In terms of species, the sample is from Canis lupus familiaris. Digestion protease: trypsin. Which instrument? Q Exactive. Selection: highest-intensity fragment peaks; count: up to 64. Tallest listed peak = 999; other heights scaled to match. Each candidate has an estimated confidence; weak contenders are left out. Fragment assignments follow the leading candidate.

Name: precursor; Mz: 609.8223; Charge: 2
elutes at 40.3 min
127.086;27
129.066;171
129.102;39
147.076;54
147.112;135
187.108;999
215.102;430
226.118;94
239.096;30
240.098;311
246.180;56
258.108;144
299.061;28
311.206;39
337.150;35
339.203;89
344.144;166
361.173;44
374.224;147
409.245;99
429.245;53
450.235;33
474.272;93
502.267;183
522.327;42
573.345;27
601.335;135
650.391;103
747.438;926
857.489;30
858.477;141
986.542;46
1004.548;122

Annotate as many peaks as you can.
mz,ion
147.112,y1 +K
246.180,y2 +V
409.245,y3 +Y
522.327,y4 +L
650.391,y6 +GA
747.438,y7 +P
374.224,y7^2
1004.548,y9 +EQ
215.102,b2 +DV
344.144,b3 +E
129.102,y1-H2O
858.477,y8-NH3
986.542,y9-H2O
187.108,a2
129.066,int GA
226.118,int QP
240.098,int EQ-H2O
258.108,int EQ
339.203,int PGAL
502.267,int PGALY
601.335,int PGALYV

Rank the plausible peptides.
DVEQPGALYVK - 0.99

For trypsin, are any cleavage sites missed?
No, none.

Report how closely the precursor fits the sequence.
m/z (calc) = 609.8219; error = +0.7 ppm.

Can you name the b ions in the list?
b2 and b3.

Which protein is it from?
Transmembrane channel-like protein (TMC5, A0A8C0Q0G1), residues 968 to 978.